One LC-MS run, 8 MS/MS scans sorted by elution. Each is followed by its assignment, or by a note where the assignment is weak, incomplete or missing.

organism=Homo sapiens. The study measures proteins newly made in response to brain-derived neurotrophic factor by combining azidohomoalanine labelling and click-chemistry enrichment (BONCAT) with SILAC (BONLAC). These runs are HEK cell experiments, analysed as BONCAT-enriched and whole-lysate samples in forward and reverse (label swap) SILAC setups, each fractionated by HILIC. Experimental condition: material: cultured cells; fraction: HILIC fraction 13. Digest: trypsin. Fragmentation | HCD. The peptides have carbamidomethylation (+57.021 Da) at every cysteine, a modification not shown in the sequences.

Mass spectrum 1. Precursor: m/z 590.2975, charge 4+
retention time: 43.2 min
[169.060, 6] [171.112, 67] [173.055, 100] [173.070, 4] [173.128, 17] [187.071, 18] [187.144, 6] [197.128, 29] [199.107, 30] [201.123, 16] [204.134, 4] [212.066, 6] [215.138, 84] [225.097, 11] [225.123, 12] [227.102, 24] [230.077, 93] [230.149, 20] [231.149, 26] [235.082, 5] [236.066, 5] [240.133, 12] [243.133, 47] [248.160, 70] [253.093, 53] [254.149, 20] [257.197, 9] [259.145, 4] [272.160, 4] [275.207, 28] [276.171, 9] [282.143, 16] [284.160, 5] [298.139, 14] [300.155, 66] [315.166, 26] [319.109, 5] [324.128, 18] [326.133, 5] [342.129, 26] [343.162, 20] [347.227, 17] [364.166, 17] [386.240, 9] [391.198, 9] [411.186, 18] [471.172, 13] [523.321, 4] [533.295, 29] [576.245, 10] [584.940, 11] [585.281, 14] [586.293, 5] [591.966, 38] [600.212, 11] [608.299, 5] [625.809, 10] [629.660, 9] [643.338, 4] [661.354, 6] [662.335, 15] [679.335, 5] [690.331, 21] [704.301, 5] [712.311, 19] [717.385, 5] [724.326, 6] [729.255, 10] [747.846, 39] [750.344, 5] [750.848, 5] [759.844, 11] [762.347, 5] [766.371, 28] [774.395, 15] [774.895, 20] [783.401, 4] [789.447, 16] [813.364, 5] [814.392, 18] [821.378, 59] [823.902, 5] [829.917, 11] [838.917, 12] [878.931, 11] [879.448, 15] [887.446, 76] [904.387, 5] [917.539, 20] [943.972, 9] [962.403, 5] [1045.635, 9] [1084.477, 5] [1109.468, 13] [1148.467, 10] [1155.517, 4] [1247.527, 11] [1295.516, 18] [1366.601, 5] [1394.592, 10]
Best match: (carb)-EGLELPEDEEEKKKQEEKK [0.99]
Modifications: carbamylation on the N-terminus; Chemical formula: C99H164N26O40; Measured neutral mass: 2357.161 Da
Annotation:
173.055 → b1+
230.077 → b2+
887.446 → y14++
300.155 → int(GLE)
591.966 → y14+++
533.295 → y4+
275.207 → y2+
342.129 → int(PED)
315.166 → a3+
343.162 → b3+
774.895 → y12++ isotope
917.539 → y7+
712.311 → b12-H2O++
1295.516 → b11-H2O+
282.143 → int(GLE-H2O)
789.447 → y6+
774.395 → y12++
585.281 → b5+
471.172 → int(PEDE)
838.917 → y13++
600.212 → int(PEDEE)
878.931 → y14-NH3++
829.917 → y13-H2O++
729.255 → int(PEDEEE)
386.240 → y3-H2O+
1045.635 → y8+
629.660 → y15+++
257.197 → y2-H2O+
661.354 → y5+
212.066 → b2-H2O+
643.338 → y5-H2O+
523.321 → y8++

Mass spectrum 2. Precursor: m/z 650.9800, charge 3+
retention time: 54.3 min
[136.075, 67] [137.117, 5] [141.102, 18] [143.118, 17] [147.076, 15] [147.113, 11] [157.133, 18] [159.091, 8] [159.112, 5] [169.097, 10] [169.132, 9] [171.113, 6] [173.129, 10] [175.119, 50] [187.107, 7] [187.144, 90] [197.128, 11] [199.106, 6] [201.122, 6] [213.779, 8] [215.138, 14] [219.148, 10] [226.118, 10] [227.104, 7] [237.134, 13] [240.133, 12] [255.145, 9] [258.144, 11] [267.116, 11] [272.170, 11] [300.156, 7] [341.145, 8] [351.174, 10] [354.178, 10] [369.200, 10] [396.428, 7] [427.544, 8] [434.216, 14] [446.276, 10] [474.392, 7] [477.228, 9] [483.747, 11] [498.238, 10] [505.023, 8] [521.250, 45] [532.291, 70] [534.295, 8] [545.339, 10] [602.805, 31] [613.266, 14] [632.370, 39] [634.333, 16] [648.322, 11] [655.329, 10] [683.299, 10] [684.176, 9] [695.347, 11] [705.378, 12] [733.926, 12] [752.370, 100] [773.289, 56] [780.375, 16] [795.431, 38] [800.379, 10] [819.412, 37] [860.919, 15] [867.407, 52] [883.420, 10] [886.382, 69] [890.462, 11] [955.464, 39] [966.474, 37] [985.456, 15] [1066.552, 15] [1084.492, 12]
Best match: ALCRPGPDVVICDEGHR [0.99]
Modifications: only the fixed ones; Chemical formula: C80H131N27O26S2; From protein: Helicase ARIP4 (RAD54L2, Q9Y4B4); Species: Homo sapiens; Measured neutral mass: 1949.918 Da
Annotation:
886.382 → y7+
773.289 → y6+
867.407 → b8+
175.119 → y1+
966.474 → b9+
157.133 → a2+
985.456 → y8+
613.266 → y5+
434.216 → b8++
483.747 → b9++
655.329 → b6+
498.238 → y4+
369.200 → y3+

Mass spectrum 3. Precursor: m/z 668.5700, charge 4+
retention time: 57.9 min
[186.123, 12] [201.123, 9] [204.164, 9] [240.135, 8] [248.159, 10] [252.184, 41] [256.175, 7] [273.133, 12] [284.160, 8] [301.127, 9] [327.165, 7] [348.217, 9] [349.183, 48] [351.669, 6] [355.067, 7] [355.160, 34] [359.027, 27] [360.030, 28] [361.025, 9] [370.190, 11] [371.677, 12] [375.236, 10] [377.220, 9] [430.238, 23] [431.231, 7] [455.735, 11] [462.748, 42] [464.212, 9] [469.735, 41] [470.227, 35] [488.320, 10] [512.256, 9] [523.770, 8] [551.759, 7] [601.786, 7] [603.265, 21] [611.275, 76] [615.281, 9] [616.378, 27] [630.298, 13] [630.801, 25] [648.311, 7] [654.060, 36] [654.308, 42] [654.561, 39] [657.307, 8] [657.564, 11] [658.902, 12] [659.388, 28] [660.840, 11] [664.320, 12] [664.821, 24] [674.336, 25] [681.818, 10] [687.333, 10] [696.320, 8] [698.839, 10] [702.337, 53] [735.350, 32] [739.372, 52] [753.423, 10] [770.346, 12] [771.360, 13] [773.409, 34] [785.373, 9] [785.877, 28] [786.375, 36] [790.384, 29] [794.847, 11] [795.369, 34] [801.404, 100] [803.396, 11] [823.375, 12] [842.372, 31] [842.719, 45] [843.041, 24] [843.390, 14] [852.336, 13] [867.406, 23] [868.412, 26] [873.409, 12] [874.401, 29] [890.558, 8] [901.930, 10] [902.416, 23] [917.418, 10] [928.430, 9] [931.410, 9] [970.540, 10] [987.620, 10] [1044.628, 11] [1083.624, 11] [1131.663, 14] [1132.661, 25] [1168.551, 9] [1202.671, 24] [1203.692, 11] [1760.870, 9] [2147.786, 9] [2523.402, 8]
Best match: RGQTCVVHYTGMLEDGKKFDSSR [0.90]
Modifications: only the fixed ones; Chemical formula: C112H179N35O37S2; From protein: Peptidyl-prolyl cis-trans isomerase FKBP1A (FKBP1A, P62942); Species: Homo sapiens; Measured neutral mass: 2670.251 Da
Annotation:
801.404 → b7+
611.275 → y5+
702.337 → b6+
739.372 → y6+
349.183 → y3+
462.748 → y8++
469.735 → b8++
786.375 → y14++ isotope
773.409 → a7+
735.350 → y13++
874.401 → b15++
785.877 → y14++
674.336 → a6+
867.406 → y15++
603.265 → b5+
630.298 → b11++
664.320 → parent-NH3++++
370.190 → y6++
464.212 → y4+
1168.551 → y10+
657.307 → y17+++
601.786 → b10++
351.669 → b6++

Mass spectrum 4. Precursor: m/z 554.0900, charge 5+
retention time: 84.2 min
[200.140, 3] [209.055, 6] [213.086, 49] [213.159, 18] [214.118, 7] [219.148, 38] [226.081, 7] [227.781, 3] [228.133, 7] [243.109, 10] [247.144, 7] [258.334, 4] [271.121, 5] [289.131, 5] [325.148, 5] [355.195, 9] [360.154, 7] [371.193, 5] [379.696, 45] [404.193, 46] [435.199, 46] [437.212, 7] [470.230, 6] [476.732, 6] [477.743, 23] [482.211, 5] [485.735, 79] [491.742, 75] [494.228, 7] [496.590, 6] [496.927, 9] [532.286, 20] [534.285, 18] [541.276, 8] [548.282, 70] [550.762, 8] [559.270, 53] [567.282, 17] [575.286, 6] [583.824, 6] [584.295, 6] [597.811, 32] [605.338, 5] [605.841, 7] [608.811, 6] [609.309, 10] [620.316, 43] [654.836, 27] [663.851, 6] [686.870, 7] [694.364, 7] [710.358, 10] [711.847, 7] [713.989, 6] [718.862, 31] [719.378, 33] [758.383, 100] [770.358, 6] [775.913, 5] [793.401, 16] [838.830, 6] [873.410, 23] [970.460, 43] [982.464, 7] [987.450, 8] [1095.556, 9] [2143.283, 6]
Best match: CKIDTHNIIVNQLVFPDPEKPCK selected as M+1 [0.90]
Modifications: only the fixed ones; Chemical formula: C122H197N33O36S2; From protein: ATPase GET3 (GET3, O43681); Species: Homo sapiens; Measured neutral mass: 2765.414 Da (M+1 peak)
Annotation:
758.383 → y6+
485.735 → y8++
491.742 → b8++
548.282 → b9++
559.270 → y9++
213.086 → int(PD)
435.199 → b7++
404.193 → y3+
379.696 → y6++
970.460 → y8+
219.148 → int(VF-CO)
597.811 → b10++
718.862 → b12++
654.836 → b11++
873.410 → y7+
532.286 → y4+
213.159 → int(IV)
243.109 → int(NQ)
710.358 → b12-NH3++
609.309 → y10++ isotope
355.195 → int(PEK)
1095.556 → b9+
550.762 → y9-NH3++
214.118 → int(VN)
360.154 → int(FPD)
247.144 → int(VF)
437.212 → y7++
982.464 → b8+
228.133 → int(NI)
608.811 → y10++
476.732 → y8-H2O++
289.131 → b2+
271.121 → b2-H2O+
200.140 → int(NI-CO)

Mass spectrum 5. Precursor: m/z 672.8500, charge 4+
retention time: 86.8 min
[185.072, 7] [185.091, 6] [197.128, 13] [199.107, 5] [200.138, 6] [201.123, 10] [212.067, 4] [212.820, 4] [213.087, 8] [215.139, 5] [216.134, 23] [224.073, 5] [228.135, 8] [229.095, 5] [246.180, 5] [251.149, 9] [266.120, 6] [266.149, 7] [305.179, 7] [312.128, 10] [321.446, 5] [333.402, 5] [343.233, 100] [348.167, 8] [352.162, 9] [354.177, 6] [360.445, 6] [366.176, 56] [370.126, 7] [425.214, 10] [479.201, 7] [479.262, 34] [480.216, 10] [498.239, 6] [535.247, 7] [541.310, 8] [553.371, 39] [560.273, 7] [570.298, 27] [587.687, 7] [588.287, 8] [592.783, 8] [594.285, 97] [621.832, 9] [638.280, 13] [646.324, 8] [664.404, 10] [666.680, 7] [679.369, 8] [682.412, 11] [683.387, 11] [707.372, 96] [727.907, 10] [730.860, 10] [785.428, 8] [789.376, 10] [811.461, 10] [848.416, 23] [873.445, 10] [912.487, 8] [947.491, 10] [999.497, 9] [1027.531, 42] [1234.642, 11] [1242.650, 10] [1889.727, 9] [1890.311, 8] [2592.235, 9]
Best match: DIHLDLPSNNN(deam)LVSKDTEEPLPVK [0.90]
Modifications: deamidation on N11; Chemical formula: C117H190N30O42; From protein: Protein SON (SON, P18583); Species: Homo sapiens; Measured neutral mass: 2687.371 Da
Annotation:
343.233 → y3+
594.285 → b5+
707.372 → b6+
366.176 → b3+
1027.531 → y9+
553.371 → y5+
479.262 → b4+
216.134 → int(SK)
197.128 → int(PV)
682.412 → y6+
1242.650 → y11+
811.461 → y7+
727.907 → y13++
664.404 → y6-H2O+
201.123 → a2+
873.445 → b8-H2O+
251.149 → int(IH)
621.832 → y11++
348.167 → b3-H2O+
785.428 → y14++
560.273 → b10++
185.091 → int(PS)
246.180 → y2+
229.095 → int(NN)

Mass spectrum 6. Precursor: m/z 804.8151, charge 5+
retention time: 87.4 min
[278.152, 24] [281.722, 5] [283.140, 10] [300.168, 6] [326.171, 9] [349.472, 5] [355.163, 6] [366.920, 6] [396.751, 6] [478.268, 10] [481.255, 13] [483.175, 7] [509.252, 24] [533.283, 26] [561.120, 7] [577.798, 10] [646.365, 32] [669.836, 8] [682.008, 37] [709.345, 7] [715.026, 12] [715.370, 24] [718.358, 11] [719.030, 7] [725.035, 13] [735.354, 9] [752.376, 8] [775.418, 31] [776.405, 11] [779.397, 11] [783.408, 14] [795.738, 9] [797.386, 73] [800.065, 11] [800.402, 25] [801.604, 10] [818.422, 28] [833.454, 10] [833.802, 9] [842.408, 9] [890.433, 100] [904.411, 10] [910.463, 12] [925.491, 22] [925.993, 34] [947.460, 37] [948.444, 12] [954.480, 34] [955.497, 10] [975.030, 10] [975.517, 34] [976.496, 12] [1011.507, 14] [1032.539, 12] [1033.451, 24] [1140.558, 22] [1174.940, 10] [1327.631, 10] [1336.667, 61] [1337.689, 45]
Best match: NRYVLEDGPEEDRKEQIVTIGNKPVETIGFDSIMK [0.90]
Modifications: none; Chemical formula: C175H283N47O59S; From protein: Tubulin-specific chaperone E (TBCE, Q15813); Species: Homo sapiens; Measured neutral mass: 4019.039 Da
Annotation:
890.433 → b7+
797.386 → y7+
1336.667 → y12+
947.460 → b8+
925.993 → y17++ isotope
646.365 → b5+
775.418 → b6+
818.422 → y15++
533.283 → b4+
278.152 → y2+
925.491 → y17++
1140.558 → y10+
1011.507 → y9+
910.463 → y8+
478.268 → y4+
975.030 → y18++
842.408 → b14-H2O++
795.738 → b20+++
326.171 → int(PVE)
300.168 → int(GNK)

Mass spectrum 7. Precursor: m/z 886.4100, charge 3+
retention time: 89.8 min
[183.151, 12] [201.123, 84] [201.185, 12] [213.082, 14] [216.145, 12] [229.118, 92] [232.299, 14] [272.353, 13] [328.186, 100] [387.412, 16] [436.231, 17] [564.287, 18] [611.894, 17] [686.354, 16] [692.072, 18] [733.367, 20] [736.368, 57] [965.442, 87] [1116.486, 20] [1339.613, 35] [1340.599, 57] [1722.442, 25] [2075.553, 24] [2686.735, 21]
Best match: DLVVYEN(deam)SSNPVCTLNDTAQFNR [0.45]; DLVVYENSSN(deam)PVCTLNDTAQFNR [0.40]
Too few site-determining ions to place the modification firmly.
From protein: NF-kappa-B-repressing factor (NKRF, O15226); Species: Homo sapiens; Measured neutral mass: 2656.208 Da
Annotation under the best match:
328.186 → b3+
229.118 → b2+
965.442 → y8+
201.123 → a2+
736.368 → y6+
1339.613 → y11+
564.287 → y4+
436.231 → y3+

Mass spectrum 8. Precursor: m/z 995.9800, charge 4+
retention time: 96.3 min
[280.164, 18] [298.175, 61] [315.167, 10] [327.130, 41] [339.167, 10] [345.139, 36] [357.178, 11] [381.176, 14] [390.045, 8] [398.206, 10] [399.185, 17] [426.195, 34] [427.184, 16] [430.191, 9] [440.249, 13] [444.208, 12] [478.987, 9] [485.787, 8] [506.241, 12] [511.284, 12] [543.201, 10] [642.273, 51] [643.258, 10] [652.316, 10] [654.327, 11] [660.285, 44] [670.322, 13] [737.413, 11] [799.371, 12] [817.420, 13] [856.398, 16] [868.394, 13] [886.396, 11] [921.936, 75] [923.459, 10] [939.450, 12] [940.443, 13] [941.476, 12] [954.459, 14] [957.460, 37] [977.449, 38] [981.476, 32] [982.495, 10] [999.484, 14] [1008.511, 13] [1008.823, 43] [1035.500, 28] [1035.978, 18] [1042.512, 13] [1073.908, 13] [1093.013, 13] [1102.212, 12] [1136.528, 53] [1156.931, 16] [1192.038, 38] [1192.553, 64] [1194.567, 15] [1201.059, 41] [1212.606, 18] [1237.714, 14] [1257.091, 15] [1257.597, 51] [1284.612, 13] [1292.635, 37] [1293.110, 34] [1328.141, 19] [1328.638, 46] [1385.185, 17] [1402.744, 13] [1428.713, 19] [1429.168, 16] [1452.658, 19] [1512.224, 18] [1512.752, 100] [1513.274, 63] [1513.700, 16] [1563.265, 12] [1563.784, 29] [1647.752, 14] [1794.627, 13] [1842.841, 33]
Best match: QDTVSEPVTPASLAALQ(deam)SDVQPVGHDYVEEVRNDEGK [0.90]
Modifications: deamidation on Q17; Chemical formula: C169H266N46O65; From protein: Zinc finger RNA-binding protein (ZFR, Q96KR1); Species: Homo sapiens; Measured neutral mass: 3979.891 Da
Annotation:
1512.752 → y28++
921.936 → y16++
1192.553 → y21-NH3++
298.175 → int(PVT)
1136.528 → y20++
642.273 → b6-H2O+
1257.597 → y22++
1328.638 → y24++
660.285 → b6+
1008.823 → y28+++
1201.059 → y21++
327.130 → b3-H2O+
977.449 → y17-NH3++
1192.038 → y21-H2O++
957.460 → b9+
345.139 → b3+
1293.110 → y23++
426.195 → b4-H2O+
1842.841 → y16+
1563.784 → b16-NH3+
1035.500 → y18++
1428.713 → y26++
1452.658 → y12+
280.164 → int(PVT-H2O)
1385.185 → y25++
427.184 → b4-NH3+
856.398 → b8+
1194.567 → b12-H2O+
440.249 → int(PASLA)
1284.612 → y23-NH3++
940.443 → b9-NH3+
1093.013 → y19++
1042.512 → y29+++
817.420 → y7+
1563.265 → y29++
939.450 → b9-H2O+
444.208 → b4+
506.241 → int(PVGHD)
357.178 → int(TPAS)
643.258 → b6-NH3+
315.167 → y3-H2O+
430.191 → y4-H2O+